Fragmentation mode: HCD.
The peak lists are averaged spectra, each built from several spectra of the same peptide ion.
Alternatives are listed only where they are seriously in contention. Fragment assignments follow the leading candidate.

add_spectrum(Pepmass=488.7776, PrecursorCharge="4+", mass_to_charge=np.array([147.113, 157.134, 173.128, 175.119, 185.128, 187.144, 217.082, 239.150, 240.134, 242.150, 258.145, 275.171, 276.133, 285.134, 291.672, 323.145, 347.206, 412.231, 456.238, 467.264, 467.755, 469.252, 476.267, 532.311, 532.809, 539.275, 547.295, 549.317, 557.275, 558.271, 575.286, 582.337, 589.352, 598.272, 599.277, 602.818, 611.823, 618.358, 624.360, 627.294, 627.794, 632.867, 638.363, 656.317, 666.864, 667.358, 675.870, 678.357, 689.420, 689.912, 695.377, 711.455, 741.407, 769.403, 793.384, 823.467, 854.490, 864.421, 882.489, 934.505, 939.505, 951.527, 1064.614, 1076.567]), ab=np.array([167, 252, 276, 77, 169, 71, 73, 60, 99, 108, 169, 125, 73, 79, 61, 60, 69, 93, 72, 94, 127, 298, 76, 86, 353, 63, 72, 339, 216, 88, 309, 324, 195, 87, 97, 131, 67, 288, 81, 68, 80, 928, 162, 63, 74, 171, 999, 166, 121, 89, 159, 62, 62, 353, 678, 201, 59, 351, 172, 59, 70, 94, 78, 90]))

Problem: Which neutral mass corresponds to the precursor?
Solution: From (m/z − 1.00728) × 4 we get 1951.081 Da.

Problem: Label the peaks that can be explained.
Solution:
147.113  y1 +K
532.311  y4 +KQE
695.377  y5 +Y
823.467  y6 +K
951.527  y7 +Q
476.267  y7^2
1064.614  y8 +L
532.809  y8^2
589.352  y9^2 +L
632.867  y10^2 +S
575.286  b5
258.145  y2-18
934.505  y7-17
467.264  y7-18^2
467.755  y7-17^2
624.360  y10-17^2
557.275  b5-18
547.295  a5
558.271  b5-18+i

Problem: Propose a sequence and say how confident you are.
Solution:
* M(ox)KPTTISLLQKYKQEK, 99%

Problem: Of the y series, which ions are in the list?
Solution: y1, y4, y5, y6, y7, y8, y9 and y10.

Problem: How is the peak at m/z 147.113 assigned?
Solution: At m/z 147.113 the ion is y1, which denotes the last residue (K), charge 1+.

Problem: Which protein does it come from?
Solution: 3-methyl-2-oxobutanoate hydroxymethyltransferase (panB, P31057), residues 1 to 16.